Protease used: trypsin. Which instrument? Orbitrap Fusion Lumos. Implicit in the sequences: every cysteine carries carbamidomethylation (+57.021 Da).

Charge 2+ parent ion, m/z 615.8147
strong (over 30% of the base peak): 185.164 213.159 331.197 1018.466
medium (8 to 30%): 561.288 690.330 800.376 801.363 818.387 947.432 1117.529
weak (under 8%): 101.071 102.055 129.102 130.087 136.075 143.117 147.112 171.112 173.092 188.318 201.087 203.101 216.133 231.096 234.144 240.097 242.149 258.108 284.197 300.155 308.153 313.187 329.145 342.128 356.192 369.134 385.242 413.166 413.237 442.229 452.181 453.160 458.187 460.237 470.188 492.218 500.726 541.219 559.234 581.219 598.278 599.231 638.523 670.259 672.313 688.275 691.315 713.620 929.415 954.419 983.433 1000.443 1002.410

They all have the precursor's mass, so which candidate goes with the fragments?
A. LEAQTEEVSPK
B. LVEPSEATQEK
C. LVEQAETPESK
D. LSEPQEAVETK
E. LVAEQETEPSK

Select E (LVAEQETEPSK).

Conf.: 0.99
What each peak is: {"1018.466": "y9", "185.164": "a2", "331.197": "y3", "213.159": "b2", "947.432": "y8", "818.387": "y7", "561.288": "y5", "801.363": "y7-NH3", "690.330": "y6", "1117.529": "y10", "800.376": "y7-H2O", "201.087": "internal AE", "929.415": "y8-H2O", "284.197": "b3", "258.108": "internal EQ", "442.229": "y4-H2O", "1000.443": "y9-H2O", "173.092": "internal AE-CO", "234.144": "y2", "329.145": "internal AEQ", "147.112": "y1", "171.112": "internal VA", "129.102": "y1-H2O", "313.187": "y3-H2O", "240.097": "internal EQ-H2O", "458.187": "internal AEQE", "460.237": "y4", "672.313": "y6-H2O", "101.071": "imm Q", "413.237": "b4", "130.087": "y1-NH3", "385.242": "a4", "143.117": "internal VA-CO", "231.096": "internal ET", "216.133": "y2-H2O", "300.155": "internal VAE", "500.726": "y9-H2O²⁺", "203.101": "internal ET-CO", "102.055": "imm E"}